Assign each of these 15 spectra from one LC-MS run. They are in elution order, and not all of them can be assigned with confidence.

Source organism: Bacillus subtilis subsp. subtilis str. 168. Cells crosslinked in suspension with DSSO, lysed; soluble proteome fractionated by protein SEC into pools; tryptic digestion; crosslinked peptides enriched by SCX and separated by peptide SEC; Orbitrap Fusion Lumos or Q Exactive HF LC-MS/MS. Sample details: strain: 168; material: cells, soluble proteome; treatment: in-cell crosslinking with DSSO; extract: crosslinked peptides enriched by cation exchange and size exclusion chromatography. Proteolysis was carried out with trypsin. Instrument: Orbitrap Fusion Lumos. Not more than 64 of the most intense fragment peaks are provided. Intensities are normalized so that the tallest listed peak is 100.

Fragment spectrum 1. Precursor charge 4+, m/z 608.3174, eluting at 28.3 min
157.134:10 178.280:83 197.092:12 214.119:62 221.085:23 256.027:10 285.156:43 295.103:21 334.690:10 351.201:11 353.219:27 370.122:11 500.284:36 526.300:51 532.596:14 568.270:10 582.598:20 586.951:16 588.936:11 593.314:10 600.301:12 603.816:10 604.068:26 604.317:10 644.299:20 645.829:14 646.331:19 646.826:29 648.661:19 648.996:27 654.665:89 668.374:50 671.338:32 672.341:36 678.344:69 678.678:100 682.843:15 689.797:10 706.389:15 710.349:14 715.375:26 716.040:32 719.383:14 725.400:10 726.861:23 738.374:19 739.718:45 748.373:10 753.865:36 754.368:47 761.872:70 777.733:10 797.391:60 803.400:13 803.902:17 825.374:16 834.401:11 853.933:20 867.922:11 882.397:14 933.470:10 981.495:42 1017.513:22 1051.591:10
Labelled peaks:
- b2-NH3+, 197.092
- b2+, 214.119
- b3+, 285.156
- AIAP internal, 353.219
- p-H2O++++, 603.816
- p-NH3++++, 604.068
- p-NH3++++ 13C, 604.317
- y11++, 646.826
- y18+++, 654.665
- y19+++, 678.344
- y19+++ 13C, 678.678
- b8-H2O+, 706.389
- y20+++, 716.040
- y21+++, 739.718
- y13++, 761.872
- y22+++, 777.733
- y14++, 797.391
- y15++, 853.933
- y18++, 981.495
Likeliest peptide: VNAIAPGTIATESNVDTKKEESR [high]
PTMs: none
Bond coverage: 9 of 22
Protein's organism: Bacillus subtilis
Measured neutral mass: 2429.240 Da
Order not shown by the fragments: P6-T8, T11-E12, S13-R23

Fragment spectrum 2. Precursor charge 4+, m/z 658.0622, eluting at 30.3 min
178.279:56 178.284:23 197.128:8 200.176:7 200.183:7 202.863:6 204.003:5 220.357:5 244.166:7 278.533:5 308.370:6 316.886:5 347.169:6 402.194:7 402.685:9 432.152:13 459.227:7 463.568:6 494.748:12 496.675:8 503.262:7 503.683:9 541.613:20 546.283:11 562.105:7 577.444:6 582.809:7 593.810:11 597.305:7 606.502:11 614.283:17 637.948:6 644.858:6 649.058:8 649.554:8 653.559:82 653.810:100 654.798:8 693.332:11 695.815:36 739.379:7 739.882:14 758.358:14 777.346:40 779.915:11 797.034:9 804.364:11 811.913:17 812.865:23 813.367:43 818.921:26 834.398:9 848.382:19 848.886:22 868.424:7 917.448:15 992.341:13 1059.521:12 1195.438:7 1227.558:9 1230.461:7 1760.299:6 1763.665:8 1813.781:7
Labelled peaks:
- y2+, 244.166
- b6++, 347.169
- b7-H2O++, 402.194
- b7-NH3++, 402.685
- b8-NH3++, 459.227
- b9-NH3++, 494.748
- b9++, 503.262
- y12++, 614.283
- p-H2O++++, 653.559
- p-NH3++++, 653.810
- b6+, 693.332
- y13++, 695.815
- y14++, 777.346
- b7-NH3+, 804.364
- y15++, 812.865
- y15++ 13C, 813.367
- y23+++, 834.398
- y16++, 848.382
- y16++ 13C, 848.886
- y9+, 868.424
- b8-NH3+, 917.448
- b10-NH3+, 1059.521
- y12+, 1227.558
Likeliest peptide: QLEGHQQLAAYYTEESGHASANPK [high]
PTMs: none
Bond coverage: 9 of 23
Protein's organism: Bacillus subtilis
Measured neutral mass: 2628.220 Da
Order not shown by the fragments: L2-Q6, Q7-L8, T13-E15, S16-N22, P23-K24

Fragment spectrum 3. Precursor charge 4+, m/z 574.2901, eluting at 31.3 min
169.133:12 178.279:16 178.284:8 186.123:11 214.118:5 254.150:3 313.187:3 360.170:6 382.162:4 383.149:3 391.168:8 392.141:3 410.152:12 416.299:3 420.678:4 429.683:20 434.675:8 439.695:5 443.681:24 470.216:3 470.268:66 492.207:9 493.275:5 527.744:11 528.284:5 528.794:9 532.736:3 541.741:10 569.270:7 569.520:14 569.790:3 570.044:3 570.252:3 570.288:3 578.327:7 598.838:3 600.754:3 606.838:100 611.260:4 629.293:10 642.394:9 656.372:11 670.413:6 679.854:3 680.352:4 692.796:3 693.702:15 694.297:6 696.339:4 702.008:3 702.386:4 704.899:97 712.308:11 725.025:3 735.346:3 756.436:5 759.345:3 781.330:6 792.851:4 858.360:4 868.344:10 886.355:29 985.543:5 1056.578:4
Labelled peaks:
- PVG internal, 254.150
- y5-NH3++, 313.187
- b3+, 383.149
- y3+, 416.299
- b7-H2O++, 434.675
- b7++, 443.681
- y13+++, 470.268
- b8++, 492.207
- y8++, 493.275
- y14+++, 528.284
- y9++, 528.794
- b9-H2O++, 532.736
- b9++, 541.741
- p-H2O++++, 569.790
- p-H2O++++ 13C, 570.044
- b10++, 570.252
- y10++, 578.327
- y11++, 606.838
- b5+, 611.260
- y5+, 642.394
- y12++, 656.372
- b6-H2O+, 694.297
- y13++, 704.899
- b6+, 712.308
- y6+, 756.436
- a7+, 858.360
- b7-H2O+, 868.344
- b7+, 886.355
- y8+, 985.543
- y9+, 1056.578
Likeliest peptide: AC[+71.0371]HLDTC[+71.0371]PVGVATQNPELRK [high]
Protein's organism: Bacillus subtilis
Measured neutral mass: 2293.131 Da

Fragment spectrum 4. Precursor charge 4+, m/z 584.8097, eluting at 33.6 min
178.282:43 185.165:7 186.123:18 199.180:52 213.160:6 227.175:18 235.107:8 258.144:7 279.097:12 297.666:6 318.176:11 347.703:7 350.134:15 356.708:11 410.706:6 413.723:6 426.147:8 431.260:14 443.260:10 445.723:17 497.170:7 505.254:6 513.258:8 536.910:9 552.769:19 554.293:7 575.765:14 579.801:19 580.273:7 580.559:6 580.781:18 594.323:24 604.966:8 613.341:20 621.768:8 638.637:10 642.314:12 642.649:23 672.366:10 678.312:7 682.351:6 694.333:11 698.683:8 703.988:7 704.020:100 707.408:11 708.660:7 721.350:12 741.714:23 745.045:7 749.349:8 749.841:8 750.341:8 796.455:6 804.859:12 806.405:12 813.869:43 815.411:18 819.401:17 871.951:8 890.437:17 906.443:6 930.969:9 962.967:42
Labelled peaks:
- y2-H2O+, 186.123
- a2+, 199.180
- b2+, 227.175
- y5++, 297.666
- y3+, 318.176
- y4+, 431.260
- y5+, 594.323
- y17+++, 642.314
- y17+++ 13C, 642.649
- y19+++, 704.020
- y6+, 707.408
- y12++, 721.350
- y20+++, 741.714
- b8+, 796.455
- b15-H2O++, 806.405
- b15++, 815.411
- b16++, 871.951
- y17-CH4SO++, 930.969
- y17++, 962.967
Likeliest peptide: LIGKPGETVQM[Oxidation]KDDTLYINGK [high]
PTMs: oxidation on M11
Bond coverage: 9 of 20
Protein's organism: Bacillus subtilis
Measured neutral mass: 2335.210 Da
Order not shown by the fragments: G3-K4, P5-T8, Q10-T15, N19-K21

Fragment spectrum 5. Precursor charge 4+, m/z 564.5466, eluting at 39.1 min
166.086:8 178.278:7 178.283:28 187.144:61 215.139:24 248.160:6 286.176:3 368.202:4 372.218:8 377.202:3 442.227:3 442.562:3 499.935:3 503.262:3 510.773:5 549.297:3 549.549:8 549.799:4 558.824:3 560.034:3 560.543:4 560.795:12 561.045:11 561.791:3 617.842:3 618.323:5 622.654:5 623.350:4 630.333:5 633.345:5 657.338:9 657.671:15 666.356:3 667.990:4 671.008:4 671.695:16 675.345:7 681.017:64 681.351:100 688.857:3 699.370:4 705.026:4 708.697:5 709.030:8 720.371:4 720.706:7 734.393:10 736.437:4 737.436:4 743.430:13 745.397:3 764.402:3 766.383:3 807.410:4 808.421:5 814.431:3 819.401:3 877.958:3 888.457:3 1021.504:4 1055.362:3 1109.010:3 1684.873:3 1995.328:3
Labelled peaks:
- a2+, 187.144
- b2+, 215.139
- b3+, 286.176
- y6++, 372.218
- y8++, 510.773
- b13++, 618.323
- y18+++, 657.338
- y18+++ 13C, 657.671
- y19+++, 681.017
- y19+++ 13C, 681.351
- y12++, 688.857
- y6+, 743.430
- y13++, 745.397
- b8+, 766.383
- y16++, 877.958
Likeliest peptide: TLASQGAHIAAVDYNPEKLEK [high]
PTMs: none
Bond coverage: 7 of 20
Protein's organism: Bacillus subtilis
Measured neutral mass: 2254.157 Da
Order not shown by the fragments: T1-L2, S4-Q5, G6-H8, A10-D13, Y14-N15, P16-K21

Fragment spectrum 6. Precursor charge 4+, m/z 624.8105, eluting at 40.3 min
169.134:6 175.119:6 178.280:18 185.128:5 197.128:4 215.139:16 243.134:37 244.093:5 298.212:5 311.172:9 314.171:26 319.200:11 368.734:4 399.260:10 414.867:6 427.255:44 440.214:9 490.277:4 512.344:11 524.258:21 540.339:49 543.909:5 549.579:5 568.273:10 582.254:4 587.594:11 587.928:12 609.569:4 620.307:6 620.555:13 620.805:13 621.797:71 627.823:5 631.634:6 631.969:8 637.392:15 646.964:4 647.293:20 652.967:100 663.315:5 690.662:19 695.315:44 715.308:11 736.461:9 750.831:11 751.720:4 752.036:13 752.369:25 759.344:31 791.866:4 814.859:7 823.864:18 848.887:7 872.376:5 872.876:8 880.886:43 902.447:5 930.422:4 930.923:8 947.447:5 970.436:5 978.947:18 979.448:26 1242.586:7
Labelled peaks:
- PV-CO internal, 169.134
- y1+, 175.119
- AL internal, 185.128
- PV internal, 197.128
- a2+, 215.139
- b2+, 243.134
- NE internal, 244.093
- ALL internal, 298.212
- PVN internal, 311.172
- b3+, 314.171
- a4+, 399.260
- y10+++, 414.867
- b4+, 427.255
- PVNE internal, 440.214
- a5+, 512.344
- y4+, 524.258
- b5+, 540.339
- y13+++, 549.579
- PVNEQ internal, 568.273
- y14+++, 587.594
- y14+++ 13C, 587.928
- p-H2O++++, 620.307
- p-NH3++++, 620.555
- p-NH3++++ 13C, 620.805
- y10++, 621.797
- b6+, 637.392
- y16+++, 652.967
- y11-CH4SO++, 663.315
- y17+++, 690.662
- y11++, 695.315
- PVNEQM[Oxidation] internal, 715.308
- b7+, 736.461
- y12-NH3++, 750.831
- y19+++, 752.036
- y19+++ 13C, 752.369
- y12++, 759.344
- y13-CH4SO++, 791.866
- y13-H2O++, 814.859
- y13++, 823.864
- y14-CH4SO++, 848.887
- y14-NH3++, 872.376
- y14-NH3++ 13C, 872.876
- y14++, 880.886
- y7+, 902.447
- y15++, 930.422
- y15++ 13C, 930.923
- y16-NH3++, 970.436
- y16++, 978.947
- y16++ 13C, 979.448
- y10+, 1242.586
Likeliest peptide: IEALLPVNEQM[Oxidation]PNESYKPHDR [very high]
PTMs: oxidation on M11
Bond coverage: 13 of 20
Protein's organism: Bacillus subtilis
Measured neutral mass: 2495.213 Da
Order not shown by the fragments: I1-E2, P12-E14, S15-K17, P18-D20

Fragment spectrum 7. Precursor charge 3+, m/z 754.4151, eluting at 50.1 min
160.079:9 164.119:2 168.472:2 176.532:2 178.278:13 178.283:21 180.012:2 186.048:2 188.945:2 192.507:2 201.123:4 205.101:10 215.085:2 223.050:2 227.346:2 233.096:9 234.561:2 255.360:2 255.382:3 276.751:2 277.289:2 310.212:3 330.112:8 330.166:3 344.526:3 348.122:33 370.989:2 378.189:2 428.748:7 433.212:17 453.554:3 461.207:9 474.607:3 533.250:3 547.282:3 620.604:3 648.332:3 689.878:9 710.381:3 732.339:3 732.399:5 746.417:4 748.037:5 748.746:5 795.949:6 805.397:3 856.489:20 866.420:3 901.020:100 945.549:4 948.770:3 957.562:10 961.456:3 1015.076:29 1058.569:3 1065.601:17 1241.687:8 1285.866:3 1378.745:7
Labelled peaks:
- a2+, 205.101
- b2-H2O+, 215.085
- b2+, 233.096
- PLV internal, 310.212
- b3-H2O+, 330.112
- TDI internal, 330.166
- b3+, 348.122
- y7++, 428.748
- a4+, 433.212
- b4+, 461.207
- y13++, 689.878
- PQDQIK internal, 710.381
- y14++, 746.417
- p-NH3+++, 748.746
- y15++, 795.949
- y7+, 856.489
- y17++, 901.020
- y18++, 957.562
- y19++, 1015.076
- y20++, 1065.601
- y12+, 1241.687
- y13+, 1378.745
Likeliest peptide: MTDIPLVLHGASGIPQDQIKK [high]
PTMs: none
Bond coverage: 9 of 20
Protein's organism: Bacillus subtilis
Measured neutral mass: 2260.223 Da
Order not shown by the fragments: P5-L6, G10-I14, P15-K21

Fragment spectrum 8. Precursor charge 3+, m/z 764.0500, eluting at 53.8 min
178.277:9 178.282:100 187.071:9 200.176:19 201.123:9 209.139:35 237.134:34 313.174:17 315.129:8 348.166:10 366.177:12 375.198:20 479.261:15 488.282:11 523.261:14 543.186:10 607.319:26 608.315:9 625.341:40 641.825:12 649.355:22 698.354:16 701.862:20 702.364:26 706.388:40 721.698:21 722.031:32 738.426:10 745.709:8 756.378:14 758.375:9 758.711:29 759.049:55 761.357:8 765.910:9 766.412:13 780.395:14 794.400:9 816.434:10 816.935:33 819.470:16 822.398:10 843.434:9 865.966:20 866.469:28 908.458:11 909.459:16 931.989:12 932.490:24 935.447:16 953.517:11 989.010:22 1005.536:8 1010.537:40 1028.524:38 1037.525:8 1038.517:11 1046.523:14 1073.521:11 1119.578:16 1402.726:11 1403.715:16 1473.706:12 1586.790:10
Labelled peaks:
- b4+, 315.129
- y8++, 523.261
- b6-NH3+, 543.186
- y5+, 649.355
- y11++, 701.862
- y11++ 13C, 702.364
- p-NH3+++, 758.375
- y12++, 765.910
- y12++ 13C, 766.412
- y6+, 780.395
- y13++, 816.434
- y14++, 865.966
- y14++ 13C, 866.469
- y7+, 908.458
- y11+, 1402.726
Likeliest peptide: GAADNMVTKPFLHQMPEYLK [high]
PTMs: none
Bond coverage: 9 of 19
Protein's organism: Bacillus subtilis
Measured neutral mass: 2289.128 Da
Order not shown by the fragments: G1-D4, N5-M6, P10-L12, P16-K20

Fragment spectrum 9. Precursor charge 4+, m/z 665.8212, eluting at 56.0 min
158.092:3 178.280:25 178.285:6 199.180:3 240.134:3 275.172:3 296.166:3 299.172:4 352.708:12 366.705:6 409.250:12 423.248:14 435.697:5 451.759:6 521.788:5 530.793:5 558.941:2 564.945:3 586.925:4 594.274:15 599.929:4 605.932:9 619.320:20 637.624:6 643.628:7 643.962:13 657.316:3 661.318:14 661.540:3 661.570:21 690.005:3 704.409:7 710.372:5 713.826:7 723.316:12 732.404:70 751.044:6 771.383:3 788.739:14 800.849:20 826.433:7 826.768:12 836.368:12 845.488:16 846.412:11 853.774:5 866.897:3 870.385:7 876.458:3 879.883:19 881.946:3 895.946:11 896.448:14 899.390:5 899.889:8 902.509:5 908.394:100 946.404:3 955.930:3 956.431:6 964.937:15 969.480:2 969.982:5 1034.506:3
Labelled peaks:
- y2+, 275.172
- b6++, 366.705
- b7++, 423.248
- y7++, 435.697
- b8++, 451.759
- b10-H2O++, 521.788
- b10++, 530.793
- y15+++, 586.925
- y5+, 594.274
- y16+++, 605.932
- b5+, 619.320
- y17+++, 643.628
- y17+++ 13C, 643.962
- p-H2O++++, 661.318
- p-NH3++++, 661.570
- a6+, 704.409
- y12++, 713.826
- y6+, 723.316
- b6+, 732.404
- y13++, 800.849
- y14++, 836.368
- b7+, 845.488
- b15++, 846.412
- y7+, 870.385
- y15++, 879.883
- b16++, 895.946
- b16++ 13C, 896.448
- y16-H2O++, 899.390
- y16-NH3++, 899.889
- b8+, 902.509
- y16++, 908.394
- y17-H2O++, 955.930
- y17-NH3++, 956.431
- y17++, 964.937
- b17++, 969.480
- b17++ 13C, 969.982
Likeliest peptide: YREGLLIGSAC[+71.0371]DRGEVFEGMMQK [high]
Protein's organism: Bacillus subtilis
Measured neutral mass: 2659.256 Da

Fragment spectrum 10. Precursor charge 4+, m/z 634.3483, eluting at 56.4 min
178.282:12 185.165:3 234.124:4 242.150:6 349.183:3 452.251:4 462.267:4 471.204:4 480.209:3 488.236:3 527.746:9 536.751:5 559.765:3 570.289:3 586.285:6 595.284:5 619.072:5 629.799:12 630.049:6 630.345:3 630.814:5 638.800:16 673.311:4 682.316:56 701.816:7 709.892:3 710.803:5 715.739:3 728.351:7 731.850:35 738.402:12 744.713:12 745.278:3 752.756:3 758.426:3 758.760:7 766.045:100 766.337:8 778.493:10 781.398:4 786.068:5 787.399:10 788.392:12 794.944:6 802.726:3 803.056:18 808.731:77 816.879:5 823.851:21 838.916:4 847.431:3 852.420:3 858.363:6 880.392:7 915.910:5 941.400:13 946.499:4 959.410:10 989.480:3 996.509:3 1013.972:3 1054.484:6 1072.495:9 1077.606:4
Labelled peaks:
- a2+, 234.124
- y4-NH3+, 462.267
- y13++, 709.892
- y20+++, 715.739
- y14++, 738.402
- y21+++, 758.426
- y21+++ 13C, 758.760
- y15++, 794.944
- b7+, 847.431
- b8+, 946.499
- y10+, 1077.606
Likeliest peptide: NFQTKLDVIGNNIANVNTVGFKK [high]
PTMs: none
Bond coverage: 7 of 22
Protein's organism: Bacillus subtilis
Measured neutral mass: 2533.364 Da
Order not shown by the fragments: N1-F2, T4-D7, N11-I13, A14-K23

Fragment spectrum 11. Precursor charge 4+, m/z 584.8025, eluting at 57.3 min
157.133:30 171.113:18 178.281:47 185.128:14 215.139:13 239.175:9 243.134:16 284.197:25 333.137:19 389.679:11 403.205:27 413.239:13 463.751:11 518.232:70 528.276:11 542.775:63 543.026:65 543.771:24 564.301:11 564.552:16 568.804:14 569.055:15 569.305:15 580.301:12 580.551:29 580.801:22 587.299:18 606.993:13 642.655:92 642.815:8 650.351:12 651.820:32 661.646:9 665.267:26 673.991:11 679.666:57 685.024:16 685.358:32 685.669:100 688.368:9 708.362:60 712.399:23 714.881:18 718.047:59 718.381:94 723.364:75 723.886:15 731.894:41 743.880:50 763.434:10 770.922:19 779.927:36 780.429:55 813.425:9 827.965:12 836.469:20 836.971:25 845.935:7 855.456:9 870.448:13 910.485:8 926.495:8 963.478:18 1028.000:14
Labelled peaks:
- y6++, 333.137
- y7++, 389.679
- y4+, 403.205
- y5+, 518.232
- p-CH4SO++++, 568.804
- p-CH4SO++++ 13C, 569.055
- p-CH4SO++++ 13C2, 569.305
- p-H2O++++, 580.301
- p-NH3++++, 580.551
- p-NH3++++ 13C, 580.801
- b16+++, 606.993
- y6+, 665.267
- b14-H2O++, 770.922
- b14++, 779.927
- b14++ 13C, 780.429
- b15++, 836.469
- b15++ 13C, 836.971
Likeliest peptide: EDILKGEIPEHIAIIM[Oxidation]DGNGR [low]
Measured neutral mass: 2335.181 Da

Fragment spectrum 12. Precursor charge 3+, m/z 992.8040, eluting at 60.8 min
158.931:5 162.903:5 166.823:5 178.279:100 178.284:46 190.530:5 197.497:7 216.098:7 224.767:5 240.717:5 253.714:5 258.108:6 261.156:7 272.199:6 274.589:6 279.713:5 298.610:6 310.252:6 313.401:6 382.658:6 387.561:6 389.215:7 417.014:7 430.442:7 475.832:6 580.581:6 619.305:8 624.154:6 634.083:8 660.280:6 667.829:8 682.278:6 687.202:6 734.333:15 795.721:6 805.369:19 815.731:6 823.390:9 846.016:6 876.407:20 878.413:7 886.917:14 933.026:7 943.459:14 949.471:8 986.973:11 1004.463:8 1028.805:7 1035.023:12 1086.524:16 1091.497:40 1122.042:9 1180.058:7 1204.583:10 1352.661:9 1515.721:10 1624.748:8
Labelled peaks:
- AAD internal, 258.108
- y2+, 261.156
- y3+, 389.215
- y5+, 619.305
- b11-H2O++, 667.829
- y6+, 734.333
- y7+, 805.369
- y8+, 876.407
- b14++, 886.917
- b15++, 943.459
- b16++, 986.973
- y9+, 1004.463
- b18++, 1086.524
- y10+, 1091.497
- b19++, 1122.042
- y11+, 1204.583
- b11+, 1352.661
- b12+, 1515.721
- y14+, 1624.748
Likeliest peptide: WTQELQHTQSIYEQISQAADTEQNK [high]
PTMs: none
Bond coverage: 11 of 24
Measured neutral mass: 2975.390 Da
Order not shown by the fragments: W1-I11, E13-Q14, T21-E22, N24-K25

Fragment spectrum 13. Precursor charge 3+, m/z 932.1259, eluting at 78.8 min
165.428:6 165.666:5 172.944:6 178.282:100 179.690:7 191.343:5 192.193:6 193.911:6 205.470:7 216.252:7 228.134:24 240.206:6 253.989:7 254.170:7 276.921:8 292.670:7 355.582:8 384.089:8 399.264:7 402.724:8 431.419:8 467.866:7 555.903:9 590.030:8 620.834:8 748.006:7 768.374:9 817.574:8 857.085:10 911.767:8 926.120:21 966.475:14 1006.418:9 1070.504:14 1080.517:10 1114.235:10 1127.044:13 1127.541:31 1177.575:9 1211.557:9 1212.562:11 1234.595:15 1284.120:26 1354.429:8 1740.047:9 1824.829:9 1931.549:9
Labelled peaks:
- b2+, 228.134
- y7+, 768.374
- p-H2O+++, 926.120
- y9+, 966.475
- y20++, 1070.504
- y10+, 1080.517
- y21++, 1127.044
- y21++ 13C, 1127.541
- y11+, 1211.557
- y11+ 13C, 1212.562
- y24++, 1284.120
Likeliest peptide: VQTNVLNDVIMDAVAMNPTPTHNGSR [high]
PTMs: none
Bond coverage: 7 of 25
Protein's organism: Bacillus subtilis
Measured neutral mass: 2793.356 Da
Order not shown by the fragments: V1-Q2, T3-V5, N7-A15, P18-T19, P20-R26

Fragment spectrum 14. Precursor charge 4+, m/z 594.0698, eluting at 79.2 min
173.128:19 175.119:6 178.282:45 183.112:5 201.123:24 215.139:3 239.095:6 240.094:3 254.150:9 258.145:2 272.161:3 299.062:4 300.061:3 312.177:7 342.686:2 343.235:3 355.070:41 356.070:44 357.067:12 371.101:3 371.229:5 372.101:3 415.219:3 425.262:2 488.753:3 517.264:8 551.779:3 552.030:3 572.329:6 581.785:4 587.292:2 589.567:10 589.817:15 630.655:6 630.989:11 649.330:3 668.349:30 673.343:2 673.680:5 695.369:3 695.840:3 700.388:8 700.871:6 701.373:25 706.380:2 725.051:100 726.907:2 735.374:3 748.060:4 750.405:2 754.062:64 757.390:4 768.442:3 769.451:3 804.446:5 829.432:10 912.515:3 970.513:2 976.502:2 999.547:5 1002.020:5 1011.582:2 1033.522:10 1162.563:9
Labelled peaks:
- a2+, 173.128
- y1+, 175.119
- b2-H2O+, 183.112
- b2+, 201.123
- LT internal, 215.139
- b3-H2O+, 254.150
- SAV internal, 258.145
- b3+, 272.161
- y2+, 312.177
- a4+, 343.235
- b4+, 371.229
- y6++, 415.219
- y3+, 425.262
- y7++, 488.753
- y8++, 517.264
- y4+, 572.329
- y9++, 581.785
- p-H2O++++, 589.567
- p-NH3++++, 589.817
- y15+++, 630.655
- y15+++ 13C, 630.989
- y16+++, 668.349
- y11++, 695.840
- y5+, 700.388
- y17+++, 701.373
- y18+++, 725.051
- y19+++, 754.062
- b7+, 769.451
- y6+, 829.432
- y7+, 976.502
- y16++, 1002.020
- y8+, 1033.522
- y9+, 1162.563
Likeliest peptide: LSAVLERLTEVEGFEQFLHR [very high]
PTMs: none
Bond coverage: 16 of 19
Protein's organism: Bacillus subtilis
Measured neutral mass: 2372.250 Da
Order not shown by the fragments: E6-R7, L8-T9, E10-V11

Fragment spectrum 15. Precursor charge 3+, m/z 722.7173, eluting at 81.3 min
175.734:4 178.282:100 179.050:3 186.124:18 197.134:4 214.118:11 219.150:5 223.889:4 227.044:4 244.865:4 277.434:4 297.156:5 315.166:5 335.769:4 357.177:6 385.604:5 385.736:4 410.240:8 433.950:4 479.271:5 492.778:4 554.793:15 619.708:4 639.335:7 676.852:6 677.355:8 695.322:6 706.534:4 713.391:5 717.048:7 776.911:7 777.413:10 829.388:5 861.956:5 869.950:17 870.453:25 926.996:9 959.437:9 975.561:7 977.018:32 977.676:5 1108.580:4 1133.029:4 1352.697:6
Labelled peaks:
- a2+, 186.124
- b2+, 214.118
- b3-H2O+, 297.156
- b3+, 315.166
- b4-H2O+, 410.240
- y10++, 554.793
- y12++, 676.852
- y12++ 13C, 677.355
- p-NH3+++, 717.048
- y14++, 776.911
- y7+, 777.413
- y15++, 869.950
- y15++ 13C, 870.453
- y17++, 977.018
- y10+, 1108.580
- y12+, 1352.697
Likeliest peptide: NVTIWSLPFPPHDPVFTAK [high]
PTMs: none
Bond coverage: 7 of 18
Protein's organism: Bacillus subtilis
Measured neutral mass: 2165.130 Da
Order not shown by the fragments: N1-V2, S6-L7, P8-F9, P10-H12, D13-K19